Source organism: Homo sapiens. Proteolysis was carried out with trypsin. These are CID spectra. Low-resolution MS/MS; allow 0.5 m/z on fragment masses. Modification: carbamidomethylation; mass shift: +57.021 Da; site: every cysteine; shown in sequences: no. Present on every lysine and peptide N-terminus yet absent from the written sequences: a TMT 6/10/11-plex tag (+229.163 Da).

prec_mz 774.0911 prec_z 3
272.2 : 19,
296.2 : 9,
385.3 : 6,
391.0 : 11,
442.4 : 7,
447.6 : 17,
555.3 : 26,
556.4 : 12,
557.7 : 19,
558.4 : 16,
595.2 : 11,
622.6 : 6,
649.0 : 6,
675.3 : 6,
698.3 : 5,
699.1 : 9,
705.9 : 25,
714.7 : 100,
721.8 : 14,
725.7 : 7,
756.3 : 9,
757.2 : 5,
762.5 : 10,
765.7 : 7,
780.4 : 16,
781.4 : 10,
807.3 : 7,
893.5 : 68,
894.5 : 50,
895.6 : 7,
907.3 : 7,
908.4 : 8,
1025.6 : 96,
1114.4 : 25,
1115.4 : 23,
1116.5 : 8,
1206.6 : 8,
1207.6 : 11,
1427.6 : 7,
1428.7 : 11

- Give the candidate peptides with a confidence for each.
  VLLPQLPSEPTCQENLPR, probability 99%

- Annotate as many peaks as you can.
  272.2	y2
385.3	y3
442.4	b2
555.3	b3
556.4	b3 M+1
557.7	y9^2+
595.2	b9-H2O^2+ or b9-NH3^2+
622.6	y10^2+
714.7	y12^2+
756.3	y6
757.2	y6 M+1
762.5	b5-H2O or y13-NH3^2+
780.4	b5
781.4	b5 M+1
893.5	b6
894.5	b6 M+1
1114.4	y9
1206.6	b9
1427.6	y12

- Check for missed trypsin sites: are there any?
  No, none.